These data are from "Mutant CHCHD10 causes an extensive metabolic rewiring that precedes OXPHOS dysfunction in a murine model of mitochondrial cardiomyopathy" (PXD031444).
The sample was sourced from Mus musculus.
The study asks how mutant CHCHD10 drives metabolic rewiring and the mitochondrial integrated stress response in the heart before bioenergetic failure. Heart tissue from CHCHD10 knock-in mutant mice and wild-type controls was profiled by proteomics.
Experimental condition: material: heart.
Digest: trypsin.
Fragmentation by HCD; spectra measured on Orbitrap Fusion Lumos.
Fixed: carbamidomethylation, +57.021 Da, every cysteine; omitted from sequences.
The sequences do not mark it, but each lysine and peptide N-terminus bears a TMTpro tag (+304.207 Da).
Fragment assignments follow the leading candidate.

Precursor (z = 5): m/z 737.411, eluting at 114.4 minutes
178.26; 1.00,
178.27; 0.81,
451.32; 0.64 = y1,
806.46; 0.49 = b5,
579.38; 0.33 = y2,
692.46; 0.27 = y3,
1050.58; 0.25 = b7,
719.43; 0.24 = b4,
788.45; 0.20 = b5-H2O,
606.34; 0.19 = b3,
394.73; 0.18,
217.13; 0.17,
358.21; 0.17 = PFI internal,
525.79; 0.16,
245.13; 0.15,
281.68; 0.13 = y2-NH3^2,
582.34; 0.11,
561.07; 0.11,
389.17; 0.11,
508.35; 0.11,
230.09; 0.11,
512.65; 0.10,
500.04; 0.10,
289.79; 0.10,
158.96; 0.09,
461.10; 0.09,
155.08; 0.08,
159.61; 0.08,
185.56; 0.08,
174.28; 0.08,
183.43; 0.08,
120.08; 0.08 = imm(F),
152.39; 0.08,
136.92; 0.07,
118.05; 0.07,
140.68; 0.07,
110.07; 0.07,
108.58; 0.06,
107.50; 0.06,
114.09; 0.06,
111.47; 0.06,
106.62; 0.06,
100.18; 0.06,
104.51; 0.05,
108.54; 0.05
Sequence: TAELSPFIVFIAPTDQGTQTEALQQLQK (confidence 90%)
Modified residues: only the fixed ones | Elemental formula: C154[13C]14H270N36[15N]4O51 | Matched intensity: 39% | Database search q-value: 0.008 | Species: Mus musculus | Order not fixed by the main ion series: T1-E3, P6-F7, I8-Q25